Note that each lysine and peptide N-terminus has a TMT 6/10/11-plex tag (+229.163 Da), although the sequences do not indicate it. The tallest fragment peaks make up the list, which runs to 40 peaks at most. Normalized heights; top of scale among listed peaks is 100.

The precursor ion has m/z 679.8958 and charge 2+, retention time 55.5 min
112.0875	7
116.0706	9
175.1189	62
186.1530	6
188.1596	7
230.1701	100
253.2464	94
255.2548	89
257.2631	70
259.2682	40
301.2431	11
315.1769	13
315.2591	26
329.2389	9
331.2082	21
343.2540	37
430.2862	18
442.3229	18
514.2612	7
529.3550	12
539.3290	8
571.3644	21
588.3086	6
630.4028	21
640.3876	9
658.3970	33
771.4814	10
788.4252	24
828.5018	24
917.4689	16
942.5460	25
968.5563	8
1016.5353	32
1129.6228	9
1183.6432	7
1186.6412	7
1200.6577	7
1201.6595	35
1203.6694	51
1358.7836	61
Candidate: LVESLGNLER (prob. 0.99)
Mods: only the fixed ones
Monoisotopic mass: 1357.7768 Da
Error: +0.2 ppm
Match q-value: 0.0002
Organism: Pisum sativum
Measured neutral mass: 1357.777 Da
Order not fixed by the main ion series: L8-E9
Matched peaks:
m/z 112.0875: immonium R-NH3
m/z 175.1189: y1
m/z 230.1701: cleaved tag
m/z 315.2591: a1
m/z 343.2540: b1
m/z 442.3229: b2
m/z 514.2612: y4-NH3
m/z 571.3644: b3
m/z 588.3086: y5
m/z 630.4028: a4
m/z 640.3876: b4-H2O
m/z 658.3970: b4
m/z 771.4814: b5
m/z 788.4252: y7
m/z 828.5018: b6
m/z 917.4689: y8
m/z 942.5460: b7
m/z 1016.5353: y9
m/z 1358.7836: prec

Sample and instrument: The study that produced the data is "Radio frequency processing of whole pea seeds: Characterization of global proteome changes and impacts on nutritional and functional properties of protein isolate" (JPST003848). Sample origin: Lathyrus oleraceus subsp. oleraceus. Sample details: material: seed protein isolate. The protein sample was treated with trypsin for digestion. Instrument: Q Exactive.